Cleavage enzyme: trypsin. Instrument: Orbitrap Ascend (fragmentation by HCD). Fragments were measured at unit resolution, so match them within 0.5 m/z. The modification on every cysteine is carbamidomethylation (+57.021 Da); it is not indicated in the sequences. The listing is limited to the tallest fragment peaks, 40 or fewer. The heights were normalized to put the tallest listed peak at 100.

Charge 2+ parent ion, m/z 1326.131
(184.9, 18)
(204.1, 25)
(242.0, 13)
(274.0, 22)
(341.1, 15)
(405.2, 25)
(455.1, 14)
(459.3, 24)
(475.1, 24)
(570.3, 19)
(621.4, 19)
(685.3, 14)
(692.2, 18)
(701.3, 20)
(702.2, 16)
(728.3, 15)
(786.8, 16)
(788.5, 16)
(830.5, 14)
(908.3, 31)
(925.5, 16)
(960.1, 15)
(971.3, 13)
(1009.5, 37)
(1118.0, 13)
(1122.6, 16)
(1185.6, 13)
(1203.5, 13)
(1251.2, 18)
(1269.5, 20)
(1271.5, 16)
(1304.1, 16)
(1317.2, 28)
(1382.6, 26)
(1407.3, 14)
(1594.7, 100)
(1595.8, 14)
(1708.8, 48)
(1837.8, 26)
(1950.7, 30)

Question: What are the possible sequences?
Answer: LSEEEILENPDLFLTSEATDYGR(+10), probability 99%

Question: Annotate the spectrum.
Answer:
  184.9 y1
  242.0 y2
  405.2 y3
  621.4 y5
  692.2 y6
  908.3 y8
  1009.5 y9
  1122.6 y10
  1594.7 y14
  1708.8 y15
  1837.8 y16
  1950.7 y17
  459.3 b4
  701.3 b6
  570.3 b5-H2O
  925.5 b8-H2O
  1269.5 y11 or b11
  1382.6 y12 or b12
  1317.2 p-H2O++
  1595.8 y14 iso1

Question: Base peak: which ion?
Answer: m/z: 1594.7 | Ion: y14 | Description: the last 14 residues (PDLFLTSEATDYGR), charge 1+

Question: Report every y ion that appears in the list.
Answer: y1, y2, y3, y5, y6, y8, y9, y10, y14, y15, y16 and y17.